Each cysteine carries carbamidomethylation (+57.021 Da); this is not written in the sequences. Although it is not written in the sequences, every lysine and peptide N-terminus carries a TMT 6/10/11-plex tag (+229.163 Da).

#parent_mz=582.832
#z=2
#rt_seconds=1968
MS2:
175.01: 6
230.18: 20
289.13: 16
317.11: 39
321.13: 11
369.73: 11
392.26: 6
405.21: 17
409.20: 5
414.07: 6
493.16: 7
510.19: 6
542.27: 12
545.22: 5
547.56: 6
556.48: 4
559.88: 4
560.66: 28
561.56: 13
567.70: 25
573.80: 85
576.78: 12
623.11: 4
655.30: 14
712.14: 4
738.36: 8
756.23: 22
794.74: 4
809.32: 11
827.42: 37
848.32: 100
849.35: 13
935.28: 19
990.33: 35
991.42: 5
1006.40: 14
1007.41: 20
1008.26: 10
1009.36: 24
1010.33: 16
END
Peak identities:
y1 +R	175.01
y3 +AY	409.20
y4 +T	510.19
y7 +PQL	848.32
b1 +S	317.11
b2 +P	414.07
b3 +Q	542.27
b4 +L	655.30
b5 +T	756.23
b6 +A	827.42
b7 +Y	990.33
y2-NH3	321.13
y4-NH3	493.16
b5-H2O	738.36
b6-H2O	809.32
a1	289.13
precursor-H2O++	573.80
y7 isotope	849.35
b7 isotope	991.42
Best candidate: SPQLTAYR - 99%
Modified residues: only the fixed ones | Molecular formula: C49[13C]4H86N13[15N]O15 | Calculated mass: 1163.6502 Da | Matched intensity: 62% | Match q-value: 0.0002 | Measured neutral mass: 1163.649 Da

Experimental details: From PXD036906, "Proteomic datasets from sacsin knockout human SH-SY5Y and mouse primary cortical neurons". The specimen is from Mus musculus. The protease used was trypsin. Fragmentation was done with CID. Fragments were measured at unit resolution, so match them within 0.5 m/z.